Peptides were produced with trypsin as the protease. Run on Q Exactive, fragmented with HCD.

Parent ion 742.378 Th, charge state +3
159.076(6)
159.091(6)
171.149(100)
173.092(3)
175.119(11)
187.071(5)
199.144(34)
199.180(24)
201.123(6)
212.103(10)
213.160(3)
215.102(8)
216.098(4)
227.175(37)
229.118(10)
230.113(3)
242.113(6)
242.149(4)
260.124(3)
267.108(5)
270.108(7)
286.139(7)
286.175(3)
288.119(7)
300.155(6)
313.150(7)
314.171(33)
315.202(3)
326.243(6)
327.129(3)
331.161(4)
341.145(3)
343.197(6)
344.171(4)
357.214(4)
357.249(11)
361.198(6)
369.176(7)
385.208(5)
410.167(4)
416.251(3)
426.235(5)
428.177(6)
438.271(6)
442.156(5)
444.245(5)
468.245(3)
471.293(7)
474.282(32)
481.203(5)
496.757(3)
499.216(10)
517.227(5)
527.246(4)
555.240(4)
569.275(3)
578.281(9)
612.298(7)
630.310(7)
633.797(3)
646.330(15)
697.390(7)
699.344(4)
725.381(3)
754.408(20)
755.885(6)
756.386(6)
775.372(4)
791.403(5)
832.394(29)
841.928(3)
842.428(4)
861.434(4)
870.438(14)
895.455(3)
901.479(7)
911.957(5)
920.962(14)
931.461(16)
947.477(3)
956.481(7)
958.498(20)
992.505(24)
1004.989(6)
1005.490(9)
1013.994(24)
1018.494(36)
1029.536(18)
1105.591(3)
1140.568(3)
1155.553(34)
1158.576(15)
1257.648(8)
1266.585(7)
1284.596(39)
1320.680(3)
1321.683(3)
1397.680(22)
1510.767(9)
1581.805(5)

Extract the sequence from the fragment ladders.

Precursor m/z 742.378, charge 3+, neutral mass 2224.112 Da.

y-ion ladder, read starting at the C-terminus, from H2O plus a proton (19.018):
y1 175.119: +156.101 = R
y2 361.198: +186.079 = W
y3 474.282: +113.084 = L/I
y5 646.330: +172.048 = tentatively D + G, order unknown
y6 775.372: +129.042 = E
y7 832.394: +57.022 = G
y8 931.461: +99.067 = V
y9 1018.494: +87.033 = S
y10 1155.553: +137.059 = H
y11 1284.596: +129.043 = E
y12 1397.680: +113.084 = L/I
y13 1510.767: +113.087 = L/I
y14 1581.805: +71.038 = A
What is left from the last y ion to MH+: 643.31 = residues left unassigned

b series, reading in from the N-terminus, initial value a proton (1.007):
b2 199.144: +198.137 = a gap consistent with V + V
b3 314.171: +115.027 = D
b4 385.208: +71.037 = A

The complement of y 1581.805 lies 259.11 from b 385.208: tentatively C(+57.02) + V, or M + Q, order unknown

Together the steps give (198.137 Da)DA(259.11 Da)ALLEHSVGE(172.048 Da)LWR, with each open stretch written as its mass. I and L are not distinguished.

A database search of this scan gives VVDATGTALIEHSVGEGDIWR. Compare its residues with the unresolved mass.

198.137 Da is VV, whose residues add up to 198.137.
259.11 Da is TGT, whose residues add up to 259.117.
172.048 Da is GD, whose residues add up to 172.048.
The peptide's calculated mass is 2224.112 Da.

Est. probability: 99%
Assignments: 175.12 [y_1+] | 361.20 [y_2+] | 474.28 [y_3+] | 646.33 [y_5+] | 775.37 [y_6+] | 832.39 [y_7+] | 931.46 [y_8+] | 1018.49 [y_9+] | 1155.55 [y_10+] | 578.28 [y_10++] | 1284.60 [y_11+] | 1397.68 [y_12+] | 699.34 [y_12++] | 1510.77 [y_13+] | 755.89 [y_13++] | 1581.81 [y_14+] | 791.40 [y_14++] | 841.93 [y_15++] | 870.44 [y_16++] | 920.96 [y_17++] | 956.48 [y_18++] | 1013.99 [y_19++] | 199.14 [b_2+] | 314.17 [b_3+] | 385.21 [b_4+] | 344.17 [y_2-NH3+] | 569.28 [y_10-H2O++] | 1266.59 [y_11-H2O+] | 633.80 [y_11-H2O++] | 861.43 [y_16-H2O++] | 911.96 [y_17-H2O++] | 947.48 [y_18-H2O++] | 1004.99 [y_19-H2O++] | 1005.49 [y_19-NH3++] | 468.25 [b_5-H2O+] | 171.15 [a_2+] | 286.18 [a_3+] | 357.21 [a_4+] | 159.08 [TG internal] | 173.09 [AT internal] | 187.07 [DA internal] | 199.18 [LI-CO internal] | 201.12 [DI-CO internal] | 212.10 [ATG-H2O internal] | 215.10 [VD internal] | 227.18 [LI internal] | 229.12 [DI internal] | 230.11 [ATG internal] | 242.11 [TGT-H2O internal] | 260.12 [TGT internal] | 267.11 [EH internal] | 270.11 [DAT-H2O internal] | 286.14 [VDA internal] | 288.12 [DAT internal] | 331.16 [ATGT internal] | 343.20 [GTAL internal] | 159.09 [imm. W] | 756.39 [y_13++ 13C] | 842.43 [y_15++ 13C]